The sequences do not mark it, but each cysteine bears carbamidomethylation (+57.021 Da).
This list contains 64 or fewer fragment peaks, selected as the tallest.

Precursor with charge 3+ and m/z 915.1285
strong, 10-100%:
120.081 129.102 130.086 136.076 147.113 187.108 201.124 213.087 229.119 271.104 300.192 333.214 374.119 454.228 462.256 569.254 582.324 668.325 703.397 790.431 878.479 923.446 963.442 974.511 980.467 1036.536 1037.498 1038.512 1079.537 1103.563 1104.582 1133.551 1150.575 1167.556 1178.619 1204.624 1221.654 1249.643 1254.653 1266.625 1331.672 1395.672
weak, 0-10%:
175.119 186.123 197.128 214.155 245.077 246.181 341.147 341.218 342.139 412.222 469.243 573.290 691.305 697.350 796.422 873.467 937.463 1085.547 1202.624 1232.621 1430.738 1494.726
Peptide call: LGPDAKPDELNVVEVETM(+15.99)SLQESVK (near certain)
Mods: oxidation on M18
Elemental formula: C117H195N29O44S
Theoretical neutral mass: 2742.3633 Da
Precursor error: +0.1 ppm
Share of listed intensity explained: 72%
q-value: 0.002
Source protein: Nucleoplasmin-like protein isoform X1 (LOC118270282, A0A2H1V5S2)
Organism: Spodoptera frugiperda
Observed mass: 2742.364 Da
Peptide ends: one end was not made by the enzyme
Ions assigned: y_1-H2O 129.10 | y_1-NH3 130.09 | y_1 147.11 | SV internal 187.11 | SL internal 201.12 | PD internal 213.09 | VE internal 229.12 | DE internal 245.08 | y_2 246.18 | y_3 333.21 | GPDA internal 341.15 | PDAK internal 412.22 | b_5 454.23 | y_4 462.26 | PDELN internal 569.25 | y_5-NH3 573.29 | b_6 582.32 | PDELNV internal 668.33 | y_6 703.40 | y_7 790.43 | y_8-CH4SO 873.47 | b_9 923.45 | y_8 937.46 | y_9-CH4SO 974.51 | b_10 1036.54 | y_9 1038.51 | y_10-CH4SO 1103.56 | b_11-NH3 1133.55 | b_11 1150.58 | y_10 1167.56 | y_11-CH4SO 1202.62 | a_12 1221.65 | b_12-NH3 1232.62 | b_12 1249.64 | y_11 1266.63 | y_12-CH4SO 1331.67 | y_12 1395.67 | y_13-CH4SO 1430.74 | y_13 1494.73

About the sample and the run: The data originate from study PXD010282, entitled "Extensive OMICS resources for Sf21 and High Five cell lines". Species in the dataset: Spodoptera frugiperda and Trichoplusia ni. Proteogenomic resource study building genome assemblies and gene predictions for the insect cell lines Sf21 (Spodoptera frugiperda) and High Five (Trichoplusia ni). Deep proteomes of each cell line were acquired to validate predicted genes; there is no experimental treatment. Enzyme: trypsin. Fragment m/z values are singly charged equivalents where a charge could be assigned, and as recorded otherwise.